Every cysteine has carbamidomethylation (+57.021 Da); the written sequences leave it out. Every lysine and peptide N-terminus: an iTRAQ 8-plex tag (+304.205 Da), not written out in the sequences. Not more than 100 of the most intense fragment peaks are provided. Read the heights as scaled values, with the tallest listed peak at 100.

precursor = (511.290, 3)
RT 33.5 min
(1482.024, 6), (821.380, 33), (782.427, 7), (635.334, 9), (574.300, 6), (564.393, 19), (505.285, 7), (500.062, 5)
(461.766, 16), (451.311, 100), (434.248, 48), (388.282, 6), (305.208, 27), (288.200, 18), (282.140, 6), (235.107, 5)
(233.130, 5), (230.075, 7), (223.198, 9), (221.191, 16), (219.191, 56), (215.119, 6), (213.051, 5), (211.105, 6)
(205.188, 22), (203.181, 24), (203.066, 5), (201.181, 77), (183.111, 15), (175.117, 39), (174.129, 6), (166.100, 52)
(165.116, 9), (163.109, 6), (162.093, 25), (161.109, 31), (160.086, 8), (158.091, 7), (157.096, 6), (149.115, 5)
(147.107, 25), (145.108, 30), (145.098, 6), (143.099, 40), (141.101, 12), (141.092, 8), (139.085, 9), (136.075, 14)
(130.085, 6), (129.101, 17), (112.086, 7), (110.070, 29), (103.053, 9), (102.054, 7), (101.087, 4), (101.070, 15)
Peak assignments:
451.311 → y1 +K
564.393 → y2 +I
434.248 → b1 +E
505.285 → b2 +A
821.380 → b5 +SND
574.300 → b3-H2O
102.054 → imm E
305.208 → cleaved tag
What it could be:
- EASNDFIK 0.98
PTMs: only the fixed ones; Protein: Isoform A of Arginine kinase 1 (Argk1, P48610-2); Observed mass: 1530.848 Da; Stretches of unproven order: S3-D5

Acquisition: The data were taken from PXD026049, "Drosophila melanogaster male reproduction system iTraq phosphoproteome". Sample: Drosophila melanogaster. Sample conditions: material: male reproductive system (testis, accessory gland, ejaculatory duct, ejaculatory bulb); extract: TiO2 phosphopeptide enrichment; mixed conditions: Wolbachia wMel-infected and uninfected males, 3 replicates each. Proteins were digested with trypsin. Spectra were recorded on Q Exactive HF using HCD fragmentation.